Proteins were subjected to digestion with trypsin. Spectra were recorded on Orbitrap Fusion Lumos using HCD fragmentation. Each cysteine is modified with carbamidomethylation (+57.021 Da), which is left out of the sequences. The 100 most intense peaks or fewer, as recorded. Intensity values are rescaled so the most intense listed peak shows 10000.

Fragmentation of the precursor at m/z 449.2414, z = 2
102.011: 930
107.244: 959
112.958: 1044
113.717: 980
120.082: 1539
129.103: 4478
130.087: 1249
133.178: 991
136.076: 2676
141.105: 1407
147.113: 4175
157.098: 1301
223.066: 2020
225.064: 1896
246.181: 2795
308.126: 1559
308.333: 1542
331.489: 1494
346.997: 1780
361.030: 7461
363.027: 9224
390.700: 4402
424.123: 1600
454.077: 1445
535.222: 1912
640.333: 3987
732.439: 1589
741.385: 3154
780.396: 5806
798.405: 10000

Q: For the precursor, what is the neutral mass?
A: In daltons, 896.468, from (m/z − 1.00728) × 2.

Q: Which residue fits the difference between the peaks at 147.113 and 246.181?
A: The interval measures 99.068 and matches valine (V), residue mass 99.068.

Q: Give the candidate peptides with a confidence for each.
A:
  VGTSGSYVK (99%)

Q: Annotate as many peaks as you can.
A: {"798.405": "y8", "780.396": "y8-H2O", "129.103": "a2", "390.700": "y8-H2O^2+", "147.113": "y1", "640.333": "y6", "741.385": "y7", "246.181": "y2", "136.076": "immonium Y", "308.126": "internal-GSY", "157.098": "b2", "130.087": "y1-NH3"}